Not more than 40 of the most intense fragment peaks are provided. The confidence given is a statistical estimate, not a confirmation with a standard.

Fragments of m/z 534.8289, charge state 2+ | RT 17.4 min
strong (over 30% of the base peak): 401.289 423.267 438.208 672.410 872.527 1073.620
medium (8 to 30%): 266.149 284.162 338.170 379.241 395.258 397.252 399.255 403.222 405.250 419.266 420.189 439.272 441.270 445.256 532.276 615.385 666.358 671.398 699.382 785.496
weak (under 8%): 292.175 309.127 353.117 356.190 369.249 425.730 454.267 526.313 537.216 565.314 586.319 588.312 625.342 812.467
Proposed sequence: PVSIGPVGKSK [0.99]
Modifications: none
Elemental formula: C48H85N13O14
Calculated mass: 1067.6339 Da
Organism: Camelus dromedarius
Interpreted peaks: 266.149 = b3-H2O; 284.162 = b3; 369.249 = a4; 379.241 = b4-H2O; 397.252 = b4; 419.266 = y4; 454.267 = b5; 526.313 = parent-NH3^2+; 615.385 = y6; 672.410 = y7; 785.496 = y8; 872.527 = y9

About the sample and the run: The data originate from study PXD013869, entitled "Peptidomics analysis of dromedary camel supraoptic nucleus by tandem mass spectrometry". The sample comes from Camelus dromedarius. Seasonal peptidomics of the dromedary camel supraoptic nucleus, part of a study linking hypothalamo-neurohypophyseal system adaptation to summer dehydration. Tissue extracts from summer (n=3) and winter (n=4) animals were pooled by season, fractionated by HPLC, and peptide-containing fractions were characterized by LC-MS/MS for qualitative comparison. Experimental condition: run type: fraction series; material: supraoptic nucleus; setting: summer; extract: aqueous 2,5-dihydroxybenzoic acid extract, C18 HPLC fraction. Digestion protocol: none (no protease). Instrument: impact HD.